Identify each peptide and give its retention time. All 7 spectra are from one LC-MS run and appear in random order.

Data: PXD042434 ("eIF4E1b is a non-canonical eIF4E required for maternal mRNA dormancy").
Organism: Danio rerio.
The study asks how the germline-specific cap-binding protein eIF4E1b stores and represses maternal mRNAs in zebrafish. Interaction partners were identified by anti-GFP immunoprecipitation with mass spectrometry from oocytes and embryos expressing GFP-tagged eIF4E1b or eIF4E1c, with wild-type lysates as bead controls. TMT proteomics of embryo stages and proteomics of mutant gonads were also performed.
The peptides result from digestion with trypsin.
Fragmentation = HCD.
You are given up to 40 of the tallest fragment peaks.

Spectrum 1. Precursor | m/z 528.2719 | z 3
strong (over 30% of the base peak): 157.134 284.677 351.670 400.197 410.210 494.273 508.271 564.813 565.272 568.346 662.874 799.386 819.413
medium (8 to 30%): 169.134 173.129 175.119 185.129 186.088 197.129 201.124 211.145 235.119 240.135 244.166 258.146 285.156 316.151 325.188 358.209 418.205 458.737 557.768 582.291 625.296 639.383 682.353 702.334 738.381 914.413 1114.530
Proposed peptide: AIQGVTVDPHFQDR, 0.99
Explained peaks: a2 (157.13) | internal VT-CO (173.13) | y1 (175.12) | b2 (185.13) | internal QG (186.09) | internal VT (201.12) | internal PH (235.12) | internal GVT-H2O (240.14) | internal GVT (258.15) | internal QGV (285.16) | internal TVD (316.15) | y5(2+) (351.67) | y6(2+) (400.20) | y3 (418.21) | y9(2+) (557.77) | y4 (565.27) | y5 (702.33) | y6 (799.39) | y7 (914.41) | y9 (1114.53)
Retention time: 55.3 min

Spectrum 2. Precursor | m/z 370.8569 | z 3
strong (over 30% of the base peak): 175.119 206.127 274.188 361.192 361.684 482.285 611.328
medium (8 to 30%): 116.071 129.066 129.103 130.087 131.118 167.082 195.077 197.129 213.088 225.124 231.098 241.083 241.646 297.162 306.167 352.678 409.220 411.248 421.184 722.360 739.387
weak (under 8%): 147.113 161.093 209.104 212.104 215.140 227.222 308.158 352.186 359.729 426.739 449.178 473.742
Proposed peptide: EELQEAHVR, 0.99
Explained peaks: y1 (175.12) | y3(2+) (206.13) | internal AH (209.10) | a2 (231.10) | b2-H2O (241.08) | y4(2+) (241.65) | y2 (274.19) | y5-H2O(2+) (297.16) | y5(2+) (306.17) | y6-H2O(2+) (361.19) | y6-NH3(2+) (361.68) | y3 (411.25) | y7(2+) (426.74) | y4 (482.29) | y5 (611.33) | y6-NH3 (722.36) | y6 (739.39)
Retention time: 20.6 min

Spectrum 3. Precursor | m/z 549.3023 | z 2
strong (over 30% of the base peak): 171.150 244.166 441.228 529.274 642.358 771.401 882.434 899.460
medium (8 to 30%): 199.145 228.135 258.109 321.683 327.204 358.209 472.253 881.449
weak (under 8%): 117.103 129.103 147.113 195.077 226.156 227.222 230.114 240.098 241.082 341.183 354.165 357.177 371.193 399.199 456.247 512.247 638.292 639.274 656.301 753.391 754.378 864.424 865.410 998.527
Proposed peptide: VVQELGNNPK, 0.99
Explained peaks: y1-H2O (129.10) | y1 (147.11) | a2 (171.15) | b2 (199.15) | y2-H2O (226.16) | internal VQ (228.14) | internal QE-CO (230.11) | internal QE-H2O (240.10) | y2 (244.17) | internal QE (258.11) | y6(2+) (321.68) | b3 (327.20) | y3-NH3 (341.18) | internal VQE (357.18) | y3 (358.21) | internal QEL (371.19) | internal LGNN (399.20) | y8-H2O(2+) (441.23) | b4 (456.25) | y4 (472.25) | y5-NH3 (512.25) | y5 (529.27) | y6 (642.36) | y7-H2O (753.39) | y7-NH3 (754.38) | y7 (771.40) | y8-H2O (881.45) | y8-NH3 (882.43) | y8 (899.46) | y9 (998.53)
Retention time: 23.2 min

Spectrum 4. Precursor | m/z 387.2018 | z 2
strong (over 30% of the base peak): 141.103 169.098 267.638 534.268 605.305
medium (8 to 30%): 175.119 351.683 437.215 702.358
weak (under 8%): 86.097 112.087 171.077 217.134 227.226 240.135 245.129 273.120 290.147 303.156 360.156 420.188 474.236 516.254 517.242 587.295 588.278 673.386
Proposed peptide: APAPFDR, 0.99
Explained peaks: R-NH3 immonium (112.09) | a2 (141.10) | b2 (169.10) | y1 (175.12) | internal PF-CO (217.13) | b3 (240.14) | internal PF (245.13) | y4(2+) (267.64) | y2-NH3 (273.12) | y2 (290.15) | y5(2+) (303.16) | y6(2+) (351.68) | internal PFD (360.16) | y3-NH3 (420.19) | y3 (437.22) | y4-H2O (516.25) | y4-NH3 (517.24) | y4 (534.27) | y5-H2O (587.30) | y5-NH3 (588.28) | y5 (605.31) | y6 (702.36)
Retention time: 32.0 min

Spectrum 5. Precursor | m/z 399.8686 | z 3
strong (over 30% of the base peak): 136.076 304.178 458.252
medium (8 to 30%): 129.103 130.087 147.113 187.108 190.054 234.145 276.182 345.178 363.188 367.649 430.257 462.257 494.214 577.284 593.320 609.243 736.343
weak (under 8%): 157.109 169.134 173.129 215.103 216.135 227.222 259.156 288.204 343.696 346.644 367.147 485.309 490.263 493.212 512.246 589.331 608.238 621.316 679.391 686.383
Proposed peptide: RFPGYDVESK, 0.99
Explained peaks: y1-H2O (129.10) | y1-NH3 (130.09) | Y immonium (136.08) | y1 (147.11) | internal DV-CO (187.11) | internal DV (215.10) | y2-H2O (216.14) | y2 (234.15) | a2 (276.18) | b2 (304.18) | y3-H2O (345.18) | y3 (363.19) | a4 (430.26) | b4 (458.25) | y4 (462.26) | y9-H2O(2+) (512.25) | y5 (577.28) | a5 (593.32) | b5 (621.32) | b6 (736.34)
Retention time: 39.8 min

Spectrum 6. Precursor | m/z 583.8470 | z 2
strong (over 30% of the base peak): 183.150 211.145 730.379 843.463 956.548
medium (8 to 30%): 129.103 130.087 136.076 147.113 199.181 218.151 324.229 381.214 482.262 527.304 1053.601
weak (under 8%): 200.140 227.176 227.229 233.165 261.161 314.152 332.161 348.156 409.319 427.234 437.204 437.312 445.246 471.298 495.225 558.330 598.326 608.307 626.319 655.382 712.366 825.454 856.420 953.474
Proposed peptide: LPIIFTTYAK, 0.99
Explained peaks: y1-H2O (129.10) | y1-NH3 (130.09) | Y immonium (136.08) | y1 (147.11) | a2 (183.15) | internal II-CO (199.18) | y2-H2O (200.14) | b2 (211.15) | y2 (218.15) | internal II (227.18) | internal IF-CO (233.17) | internal IF (261.16) | b3 (324.23) | y3 (381.21) | a4 (409.32) | internal TTYA (437.20) | b4 (437.31) | internal PIIF (471.30) | y4 (482.26) | y9(2+) (527.30) | y6-H2O (712.37) | y6 (730.38) | y7-H2O (825.45) | y7 (843.46) | y8 (956.55) | y9 (1053.60)
Retention time: 85.6 min

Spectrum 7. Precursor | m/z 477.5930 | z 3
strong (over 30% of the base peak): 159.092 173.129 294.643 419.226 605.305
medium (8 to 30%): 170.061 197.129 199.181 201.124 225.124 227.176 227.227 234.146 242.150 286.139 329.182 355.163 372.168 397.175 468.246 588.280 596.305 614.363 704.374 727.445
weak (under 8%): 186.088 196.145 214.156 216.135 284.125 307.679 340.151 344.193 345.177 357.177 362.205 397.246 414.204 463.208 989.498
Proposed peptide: SIQLDGLVWGQSK, 0.99
Explained peaks: W immonium (159.09) | a2 (173.13) | internal GQ (186.09) | b2 (201.12) | internal IQ-CO (214.16) | y2-H2O (216.14) | y2 (234.15) | internal IQ (242.15) | internal LDG (286.14) | y5-NH3(2+) (294.64) | b3 (329.18) | y3-H2O (344.19) | y3-NH3 (345.18) | internal QLD (357.18) | y3 (362.21) | internal WGQ (372.17) | y4 (419.23) | y5-NH3 (588.28) | b6-H2O (596.31) | y5 (605.31) | y6 (704.37) | y9 (989.50)
Retention time: 92.5 min